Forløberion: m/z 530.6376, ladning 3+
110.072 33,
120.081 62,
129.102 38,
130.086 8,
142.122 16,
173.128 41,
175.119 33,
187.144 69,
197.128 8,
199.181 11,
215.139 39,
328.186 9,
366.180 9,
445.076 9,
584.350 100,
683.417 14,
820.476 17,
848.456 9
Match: LTIDVLDHVPGLAAR (fairly high)
Modifications: none
Elemental formula: C71H120N20O21
Precursor mass error: -1.7 ppm
Bond coverage: 5 of 14
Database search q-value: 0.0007
Order not shown by the fragments: L1-T2, I3-D7, P10-A14
Matched peaks: 584.350 y6, 187.144 a2, 215.139 b2, 110.072 imm(H), 175.119 y1, 820.476 y8, 683.417 y7, 328.186 internal IDV, 197.128 b2-H2O

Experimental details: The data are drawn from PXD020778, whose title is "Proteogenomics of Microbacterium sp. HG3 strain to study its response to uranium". The biological material was derived from Microbacterium sp. Sample conditions: strain: HG3. The digest was prepared with trypsin. Instrument = Q Exactive HF.